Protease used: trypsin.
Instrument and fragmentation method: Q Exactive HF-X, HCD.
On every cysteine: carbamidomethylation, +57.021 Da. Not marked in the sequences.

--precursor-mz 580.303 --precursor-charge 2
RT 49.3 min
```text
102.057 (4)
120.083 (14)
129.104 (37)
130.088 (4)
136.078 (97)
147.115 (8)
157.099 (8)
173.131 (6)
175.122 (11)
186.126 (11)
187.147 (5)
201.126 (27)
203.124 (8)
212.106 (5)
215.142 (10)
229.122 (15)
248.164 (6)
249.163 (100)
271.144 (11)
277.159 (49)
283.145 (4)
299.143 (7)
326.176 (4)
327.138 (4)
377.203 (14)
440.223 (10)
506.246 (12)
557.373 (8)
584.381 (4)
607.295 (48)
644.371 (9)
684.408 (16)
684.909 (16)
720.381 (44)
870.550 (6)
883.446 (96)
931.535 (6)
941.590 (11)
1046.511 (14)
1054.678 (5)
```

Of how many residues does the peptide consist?
9 amino acid residues.

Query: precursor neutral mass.
1158.591 Da, the result of (m/z minus 1.00728) times 2.

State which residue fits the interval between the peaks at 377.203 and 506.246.
The difference is 129.043, which corresponds to glutamate (E), residue mass 129.043.

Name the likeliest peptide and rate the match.
LYYLTEAMR
Estimated probability: 99%

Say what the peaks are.
immonium E 102.057; immonium Y 136.078; y1 175.122; int. LT-CO 187.147; int. LT 215.142; a2 249.163; b2 277.159; int. YY-CO 299.143; int. YY 327.138; y3 377.203; b3 440.223; y4 506.246; y5 607.295; y6 720.381; y7 883.446; y8 1046.511

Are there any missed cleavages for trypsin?
None present.

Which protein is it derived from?
Carbamoyl phosphate synthase large chain (pyrAB, A0A2X0QH14, Brochothrix thermosphacta), residues 432 to 440; number of other genes with the same peptide: 1.

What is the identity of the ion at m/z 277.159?
The peak at m/z 277.159 is b2: the first 2 residues (LY), charge 1+.